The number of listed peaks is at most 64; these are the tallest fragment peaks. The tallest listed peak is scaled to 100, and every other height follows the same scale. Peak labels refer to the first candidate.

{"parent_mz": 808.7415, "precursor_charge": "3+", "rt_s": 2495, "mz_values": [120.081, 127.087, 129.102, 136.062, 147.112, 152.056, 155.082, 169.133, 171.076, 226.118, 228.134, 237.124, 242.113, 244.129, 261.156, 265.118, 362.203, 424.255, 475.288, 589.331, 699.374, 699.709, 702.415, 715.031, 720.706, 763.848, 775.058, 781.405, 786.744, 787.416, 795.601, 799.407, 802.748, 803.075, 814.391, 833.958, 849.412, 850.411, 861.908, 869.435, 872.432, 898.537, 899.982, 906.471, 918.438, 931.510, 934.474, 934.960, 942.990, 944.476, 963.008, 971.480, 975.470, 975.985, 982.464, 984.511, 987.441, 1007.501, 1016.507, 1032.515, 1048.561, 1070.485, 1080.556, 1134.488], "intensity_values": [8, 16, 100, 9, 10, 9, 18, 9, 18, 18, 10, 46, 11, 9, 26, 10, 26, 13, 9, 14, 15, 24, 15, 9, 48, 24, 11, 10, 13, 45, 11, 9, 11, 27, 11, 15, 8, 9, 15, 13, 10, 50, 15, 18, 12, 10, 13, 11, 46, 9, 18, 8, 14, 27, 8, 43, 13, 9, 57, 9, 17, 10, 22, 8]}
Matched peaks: 129.102 is y1-H2O; 147.112 is y1; 226.118 is internal QP; 228.134 is internal LN; 237.124 is a2; 244.129 is y2-NH3; 261.156 is y2; 265.118 is b2; 362.203 is y3; 424.255 is internal PVLN; 475.288 is y4; 589.331 is y5; 702.415 is y6; 720.706 is y19 3+; 763.848 is b13 2+; 775.058 is y20 3+; 803.075 is precursor-NH3 3+; 833.958 is y15 2+; 861.908 is b15 2+; 898.537 is y8; 934.474 is y17-NH3 2+; 942.990 is y17 2+; 975.470 is b17 2+; 984.511 is y18-CH4SO 2+; 1007.501 is y18-H2O 2+; 1016.507 is y18 2+; 1048.561 is y19-CH4SO 2+; 1080.556 is y19 2+
What it could be:
1) TYKM(+15.99)SMANRGQNQPVLNITNK (fairly high)
Modifications: oxidation on M4
Monoisotopic mass: 2423.2049 Da
Precursor mass error: -0.9 ppm
Bonds covered: 12 of 20
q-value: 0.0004
Protein match: Carbamoyl-phosphate synthase [ammonia], mitochondrial (CPS1, P31327)
Taxon: Homo sapiens
Precursor neutral mass: 2423.203 Da

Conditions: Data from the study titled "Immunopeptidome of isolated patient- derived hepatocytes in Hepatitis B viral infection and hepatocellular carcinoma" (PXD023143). Organism: Homo sapiens. Experimental condition: extract: HLA-I bound peptides (immunoprecipitation). Enzyme field: none; sample not digested. These are HCD spectra acquired on Orbitrap Fusion Lumos.